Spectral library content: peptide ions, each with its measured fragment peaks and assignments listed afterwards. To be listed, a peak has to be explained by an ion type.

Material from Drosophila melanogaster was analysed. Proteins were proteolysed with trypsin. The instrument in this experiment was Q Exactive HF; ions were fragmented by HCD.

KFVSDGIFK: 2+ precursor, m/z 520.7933
101.108 / 0.06 [a1]
120.081 / 0.54 [Imm-F]
129.102 / 1.00 [y1-H2O]
130.086 / 0.17 [y1-NH3]
143.118 / 0.03 [internal GI-CO]
147.113 / 0.25 [y1]
159.113 / 0.18 [internal VS-CO]
171.113 / 0.03 [internal GI]
187.108 / 0.04 [internal VS]
258.163 / 0.05 [b2-H2O]
259.143 / 0.05 [b2-NH3]
260.088 / 0.05 [internal SDG]
276.171 / 0.09 [b2]
294.181 / 0.27 [y2]
357.229 / 0.03 [b3-H2O]
359.158 / 0.04 [internal VSDG]
373.171 / 0.06 [internal SDGI]
464.287 / 0.13 [y4]
512.284 / 0.03 [parent-NH3²⁺]
579.315 / 0.04 [y5]
634.322 / 0.03 [b6]
666.346 / 0.14 [y6]
747.403 / 0.05 [b7]
765.415 / 0.21 [y7]
912.483 / 0.18 [y8]
Chance of being right: 99%

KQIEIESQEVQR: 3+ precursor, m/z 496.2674
101.071 / 0.32 [Imm-Q]
102.055 / 0.87 [Imm-E]
158.092 / 0.07 [y1-NH3]
175.119 / 0.55 [y1]
198.087 / 0.09 [internal SQ-H2O]
214.155 / 0.06 [internal QI-CO]
215.139 / 0.12 [internal IE-CO]
216.098 / 0.20 [internal SQ]
239.150 / 0.09 [b2-H2O]
240.134 / 0.15 [b2-NH3]
242.150 / 0.07 [internal QI]
243.134 / 0.17 [internal IE]
257.160 / 0.14 [b2]
286.151 / 0.31 [y2-NH3]
303.177 / 0.45 [y2]
321.171 / 0.12 [y5-H2O²⁺]
345.142 / 0.08 [internal ESQ]
352.233 / 0.08 [b3-H2O]
353.216 / 0.08 [b3-NH3]
370.245 / 0.24 [b3]
371.192 / 0.13 [internal QIE]
402.246 / 0.78 [y3]
481.277 / 0.17 [b4-H2O]
482.261 / 0.10 [b4-NH3]
499.287 / 0.51 [b4]
513.281 / 0.12 [y4-H2O]
531.288 / 1.00 [y4]
584.375 / 0.10 [a5]
594.362 / 0.10 [b5-H2O]
612.372 / 0.49 [b5]
642.322 / 0.36 [y5-NH3]
659.348 / 0.34 [y5]
729.356 / 0.13 [y6-NH3]
741.413 / 0.17 [b6]
746.379 / 0.61 [y6]
857.404 / 0.08 [y7-H2O]
875.423 / 0.12 [y7]
Chance of being right: 99%